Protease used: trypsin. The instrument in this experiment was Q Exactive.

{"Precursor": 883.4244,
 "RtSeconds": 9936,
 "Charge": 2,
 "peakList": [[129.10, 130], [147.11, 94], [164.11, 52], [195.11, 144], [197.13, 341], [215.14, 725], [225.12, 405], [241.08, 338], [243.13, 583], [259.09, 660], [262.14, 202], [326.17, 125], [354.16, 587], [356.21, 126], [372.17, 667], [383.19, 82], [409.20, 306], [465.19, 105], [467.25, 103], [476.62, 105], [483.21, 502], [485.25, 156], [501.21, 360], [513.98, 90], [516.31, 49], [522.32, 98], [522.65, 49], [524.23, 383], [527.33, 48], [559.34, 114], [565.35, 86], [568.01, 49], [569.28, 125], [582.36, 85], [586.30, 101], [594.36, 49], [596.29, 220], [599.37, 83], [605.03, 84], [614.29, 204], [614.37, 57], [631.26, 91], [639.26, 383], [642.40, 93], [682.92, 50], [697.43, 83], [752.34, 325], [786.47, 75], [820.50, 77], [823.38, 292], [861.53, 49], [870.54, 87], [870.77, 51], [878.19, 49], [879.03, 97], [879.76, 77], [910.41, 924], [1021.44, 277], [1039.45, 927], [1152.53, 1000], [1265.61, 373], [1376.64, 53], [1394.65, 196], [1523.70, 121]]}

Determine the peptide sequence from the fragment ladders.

Charge 2+ and m/z 883.4244 put the neutral mass of the precursor at 1764.834 Da.

y series, reading in from the C-terminus, initial value water plus a proton (19.018):
y1 147.11: +128.09 = K
y2 262.14: +115.03 = D
y3 409.20: +147.06 = F
y4 524.23: +115.03 = D
y5 639.26: +115.03 = D
y6 752.34: +113.08 = L/I
y7 823.38: +71.04 = A
y8 910.41: +87.03 = S
y9 1039.45: +129.04 = E
y10 1152.53: +113.08 = L/I
y11 1265.61: +113.08 = L/I
y12 1394.65: +129.04 = E
y13 1523.70: +129.05 = E
Between the last y ion and the whole peptide (MH+): 242.14 = a mass that would fit E + L/I, or K + N

With a proton (1.007) as the starting point, the b ladder from the N-terminus reads:
b2 243.13: +242.12 = a mass that would fit E + L/I, or K + N
b3 372.17: +129.04 = E
b4 501.21: +129.04 = E
b5 614.29: +113.08 = L/I

So far the sequence reads [242.12]EELLESALDDFDK, with masses in place of the unread parts. L is written for L/I.

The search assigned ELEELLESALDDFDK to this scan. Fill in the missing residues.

- EL: calculated 242.127, observed 242.12
Calculated mass 1764.831 Da; observed 1764.834 Da.

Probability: 99%
Ion assignments:
y1-18 129.10
y1 147.11
a2 215.14
b2-18 225.12
internal EE-18 241.08
b2 243.13
internal EE 259.09
y2 262.14
b3-18 354.16
internal ELL 356.21
b3 372.17
y3 409.20
b4-18 483.21
b4 501.21
y4 524.23
a5 586.30
b5-18 596.29
b5 614.29
y5 639.26
y6 752.34
y7 823.38
y8 910.41
y9-18 1021.44
y9 1039.45
y10 1152.53
y11 1265.61
y12-18 1376.64
y12 1394.65
y13 1523.70